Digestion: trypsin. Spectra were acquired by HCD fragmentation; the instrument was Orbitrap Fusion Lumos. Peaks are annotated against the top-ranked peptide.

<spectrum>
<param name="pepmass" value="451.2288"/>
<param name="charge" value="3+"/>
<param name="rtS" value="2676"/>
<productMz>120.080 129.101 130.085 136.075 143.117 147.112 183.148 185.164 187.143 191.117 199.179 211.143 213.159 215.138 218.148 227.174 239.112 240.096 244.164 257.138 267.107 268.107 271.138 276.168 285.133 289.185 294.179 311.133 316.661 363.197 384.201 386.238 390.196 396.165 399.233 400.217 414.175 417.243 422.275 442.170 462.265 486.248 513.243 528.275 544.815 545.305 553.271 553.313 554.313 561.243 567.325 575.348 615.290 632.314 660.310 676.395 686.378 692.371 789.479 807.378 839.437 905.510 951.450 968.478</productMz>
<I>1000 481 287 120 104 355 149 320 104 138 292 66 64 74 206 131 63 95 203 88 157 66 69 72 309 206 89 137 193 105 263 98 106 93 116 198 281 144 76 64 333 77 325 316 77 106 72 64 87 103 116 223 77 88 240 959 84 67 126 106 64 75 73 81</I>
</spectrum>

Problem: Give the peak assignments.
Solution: imm. F at 120.080, y1-H2O at 129.101, y1 at 147.112, b4 at 513.243, y5-NH3 at 528.275, y1-NH3 at 130.085, internal-FHE at 414.175, b3 at 384.201, b5 at 660.310, y2 at 218.148, y3 at 289.185, y4-NH3 at 400.217, y4 at 417.243, y4-H2O at 399.233, b6 at 807.378, y5 at 545.305, internal-FHEF at 561.243, internal-FHE-H2O at 396.165, a5 at 632.314, y8 at 968.478, y8-NH3 at 951.450, y9(2+) at 553.271, internal-QAA at 271.138, y6 at 692.371, y7 at 839.437

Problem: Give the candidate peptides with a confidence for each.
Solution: VFHEFFQQAAK, 99%

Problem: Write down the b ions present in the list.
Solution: b3, b4, b5 and b6.